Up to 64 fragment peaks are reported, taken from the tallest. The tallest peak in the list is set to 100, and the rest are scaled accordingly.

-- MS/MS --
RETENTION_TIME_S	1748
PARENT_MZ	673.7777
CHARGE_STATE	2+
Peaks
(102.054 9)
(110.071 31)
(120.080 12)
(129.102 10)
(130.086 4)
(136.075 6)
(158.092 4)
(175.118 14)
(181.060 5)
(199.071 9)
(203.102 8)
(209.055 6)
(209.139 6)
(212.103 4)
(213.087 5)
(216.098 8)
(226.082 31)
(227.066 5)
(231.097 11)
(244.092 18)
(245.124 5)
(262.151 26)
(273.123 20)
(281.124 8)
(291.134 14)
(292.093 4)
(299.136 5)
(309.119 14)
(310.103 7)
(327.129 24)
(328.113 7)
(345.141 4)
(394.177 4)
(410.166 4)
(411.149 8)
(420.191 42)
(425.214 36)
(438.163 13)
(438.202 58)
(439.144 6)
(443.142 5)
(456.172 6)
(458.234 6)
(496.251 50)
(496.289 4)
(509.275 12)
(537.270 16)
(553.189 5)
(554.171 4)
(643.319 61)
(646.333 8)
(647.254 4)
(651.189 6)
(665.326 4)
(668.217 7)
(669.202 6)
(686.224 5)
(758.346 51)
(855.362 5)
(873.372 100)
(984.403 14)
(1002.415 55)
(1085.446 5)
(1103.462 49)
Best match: ENTEDDFAYSR
Estimated probability: 99%
Modified residues: none; Formula: C56H79N15O24; Mass error: -1.0 ppm; Bonds covered: 9 of 10; Observed mass: 1345.541 Da; Peptide ends: one end was not made by the enzyme
Annotated peaks:
102.054 a1
120.080 immonium F
136.075 immonium Y
158.092 y1-NH3
175.118 y1
203.102 int(TE-CO)
213.087 int(TE-H2O)
216.098 a2
226.082 b2-H2O
227.066 b2-NH3
231.097 int(TE)
244.092 b2
245.124 y2-NH3
262.151 y2
327.129 b3-H2O
328.113 b3-NH3
345.141 b3
425.214 y3
456.172 b4-H2O
496.251 y4
643.319 y5
686.224 b6-H2O
758.346 y6
855.362 y7-H2O
873.372 y7
984.403 y8-H2O
1002.415 y8
1085.446 y9-H2O
1103.462 y9

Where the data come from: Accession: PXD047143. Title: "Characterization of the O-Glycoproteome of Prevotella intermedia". The sample was taken from Prevotella intermedia ATCC 25611 = DSM 20706. Enzymatic digestion was performed using trypsin. Spectra were acquired on Orbitrap Fusion Lumos.